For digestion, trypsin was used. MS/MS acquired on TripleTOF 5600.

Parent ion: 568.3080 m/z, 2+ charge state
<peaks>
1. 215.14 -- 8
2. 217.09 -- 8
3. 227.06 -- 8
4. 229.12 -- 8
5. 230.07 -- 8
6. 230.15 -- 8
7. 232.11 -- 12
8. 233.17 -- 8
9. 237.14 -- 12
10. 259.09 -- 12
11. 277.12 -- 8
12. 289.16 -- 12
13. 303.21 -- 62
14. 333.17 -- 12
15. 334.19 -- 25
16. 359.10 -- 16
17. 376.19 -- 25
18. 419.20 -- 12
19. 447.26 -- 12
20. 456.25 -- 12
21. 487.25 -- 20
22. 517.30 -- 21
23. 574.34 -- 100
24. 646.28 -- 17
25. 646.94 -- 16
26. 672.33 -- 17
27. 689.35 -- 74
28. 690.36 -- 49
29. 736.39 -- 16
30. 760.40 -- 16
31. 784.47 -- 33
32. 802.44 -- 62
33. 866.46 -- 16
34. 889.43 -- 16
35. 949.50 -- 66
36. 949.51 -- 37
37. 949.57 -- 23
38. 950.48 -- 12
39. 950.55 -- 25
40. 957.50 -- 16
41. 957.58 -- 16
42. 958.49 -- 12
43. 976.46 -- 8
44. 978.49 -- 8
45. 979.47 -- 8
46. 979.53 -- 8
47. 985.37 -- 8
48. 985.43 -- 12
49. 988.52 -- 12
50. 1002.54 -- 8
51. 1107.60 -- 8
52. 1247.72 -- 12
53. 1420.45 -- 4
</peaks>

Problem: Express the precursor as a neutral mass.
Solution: (m/z − 1.00728) × 2 = 1134.601 Da.

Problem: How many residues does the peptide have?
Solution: Residue count: 10.

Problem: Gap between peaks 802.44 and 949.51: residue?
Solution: The peaks are 147.07 apart, matching phenylalanine (F) with residue mass 147.07.

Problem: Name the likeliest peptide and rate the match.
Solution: SVFLDGVDKR
Conf.: 0.99
Competing matches: -

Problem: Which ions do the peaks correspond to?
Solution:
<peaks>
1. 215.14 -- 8 ?
2. 217.09 -- 8 ?
3. 227.06 -- 8 ?
4. 229.12 -- 8 ?
5. 230.07 -- 8 ?
6. 230.15 -- 8 ?
7. 232.11 -- 12 ?
8. 233.17 -- 8 ?
9. 237.14 -- 12 ?
10. 259.09 -- 12 ?
11. 277.12 -- 8 ?
12. 289.16 -- 12 ?
13. 303.21 -- 62 y2
14. 333.17 -- 12 ?
15. 334.19 -- 25 ?
16. 359.10 -- 16 ?
17. 376.19 -- 25 ?
18. 419.20 -- 12 ?
19. 447.26 -- 12 b4
20. 456.25 -- 12 ?
21. 487.25 -- 20 ?
22. 517.30 -- 21 y4
23. 574.34 -- 100 y5
24. 646.28 -- 17 ?
25. 646.94 -- 16 ?
26. 672.33 -- 17 y6-17
27. 689.35 -- 74 y6
28. 690.36 -- 49 ?
29. 736.39 -- 16 ?
30. 760.40 -- 16 ?
31. 784.47 -- 33 ?
32. 802.44 -- 62 y7
33. 866.46 -- 16 ?
34. 889.43 -- 16 ?
35. 949.50 -- 66 ?
36. 949.51 -- 37 y8
37. 949.57 -- 23 ?
38. 950.48 -- 12 ?
39. 950.55 -- 25 ?
40. 957.50 -- 16 ?
41. 957.58 -- 16 ?
42. 958.49 -- 12 ?
43. 976.46 -- 8 ?
44. 978.49 -- 8 ?
45. 979.47 -- 8 ?
46. 979.53 -- 8 ?
47. 985.37 -- 8 ?
48. 985.43 -- 12 ?
49. 988.52 -- 12 ?
50. 1002.54 -- 8 ?
51. 1107.60 -- 8 ?
52. 1247.72 -- 12 ?
53. 1420.45 -- 4 ?
</peaks>

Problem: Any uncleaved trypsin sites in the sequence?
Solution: 1, namely after K9.